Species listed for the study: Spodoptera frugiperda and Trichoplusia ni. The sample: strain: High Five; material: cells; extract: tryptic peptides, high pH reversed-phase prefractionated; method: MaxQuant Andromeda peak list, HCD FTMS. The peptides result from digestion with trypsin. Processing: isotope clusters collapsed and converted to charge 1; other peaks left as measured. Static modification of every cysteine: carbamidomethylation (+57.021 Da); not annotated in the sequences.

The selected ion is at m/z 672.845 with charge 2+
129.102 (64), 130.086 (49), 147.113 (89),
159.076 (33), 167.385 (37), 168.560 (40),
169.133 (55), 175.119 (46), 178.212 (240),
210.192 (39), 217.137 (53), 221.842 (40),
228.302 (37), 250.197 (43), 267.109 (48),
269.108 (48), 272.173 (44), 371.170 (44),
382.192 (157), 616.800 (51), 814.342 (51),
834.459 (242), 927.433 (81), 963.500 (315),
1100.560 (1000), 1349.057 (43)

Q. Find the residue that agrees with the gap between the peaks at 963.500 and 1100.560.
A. Gap of 137.060 observed, consistent with residue mass 137.059 for histidine (H).

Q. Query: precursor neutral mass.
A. 1343.675 Da, where the mass equals 2 times (m/z − 1.00728).

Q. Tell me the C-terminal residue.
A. K, that is, lysine.

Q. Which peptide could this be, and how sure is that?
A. LMHESSELASIK
Assignment confidence: 99%

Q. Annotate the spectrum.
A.
1100.560,y10
963.500,y9
834.459,y8
382.192,b3
147.113,y1
927.433,b8
129.102,y1-H2O
217.137,a2
814.342,b7
130.086,y1-NH3
269.108,internal MH
267.109,internal HE
159.076,internal AS

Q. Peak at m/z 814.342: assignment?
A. At m/z 814.342: b7, corresponding to the first 7 residues (LMHESSE), charge 1+.

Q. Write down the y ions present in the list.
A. y1, y8, y9 and y10.

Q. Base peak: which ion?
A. The peak at m/z 1100.560 comes from y10, that is, the last 10 residues (HESSELASIK), charge 1+.